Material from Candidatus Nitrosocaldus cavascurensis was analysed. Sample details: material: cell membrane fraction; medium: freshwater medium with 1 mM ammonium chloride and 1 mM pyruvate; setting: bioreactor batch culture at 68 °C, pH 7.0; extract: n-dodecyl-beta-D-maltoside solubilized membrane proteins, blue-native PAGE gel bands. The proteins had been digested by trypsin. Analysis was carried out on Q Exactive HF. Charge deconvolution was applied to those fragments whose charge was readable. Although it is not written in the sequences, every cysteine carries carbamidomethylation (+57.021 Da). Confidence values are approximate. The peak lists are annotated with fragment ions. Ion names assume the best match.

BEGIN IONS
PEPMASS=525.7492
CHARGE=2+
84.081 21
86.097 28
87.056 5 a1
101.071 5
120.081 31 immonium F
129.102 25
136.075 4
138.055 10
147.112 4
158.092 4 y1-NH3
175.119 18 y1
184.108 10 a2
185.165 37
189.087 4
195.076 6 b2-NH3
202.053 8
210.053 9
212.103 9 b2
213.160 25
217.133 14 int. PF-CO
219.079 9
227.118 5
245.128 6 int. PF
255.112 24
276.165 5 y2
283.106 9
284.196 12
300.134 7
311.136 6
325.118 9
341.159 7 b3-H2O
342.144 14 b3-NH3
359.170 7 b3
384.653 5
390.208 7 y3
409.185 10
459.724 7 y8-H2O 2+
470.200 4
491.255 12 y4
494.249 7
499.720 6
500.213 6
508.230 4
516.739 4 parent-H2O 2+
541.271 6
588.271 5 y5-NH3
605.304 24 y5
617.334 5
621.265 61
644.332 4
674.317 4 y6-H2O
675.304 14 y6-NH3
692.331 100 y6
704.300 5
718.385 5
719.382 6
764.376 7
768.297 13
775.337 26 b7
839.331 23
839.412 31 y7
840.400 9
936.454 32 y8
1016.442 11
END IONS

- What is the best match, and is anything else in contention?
  NPFSNTNTR (0.99)

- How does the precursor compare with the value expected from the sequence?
  The mass error is -4.9 ppm, as the calculated m/z is 525.7518.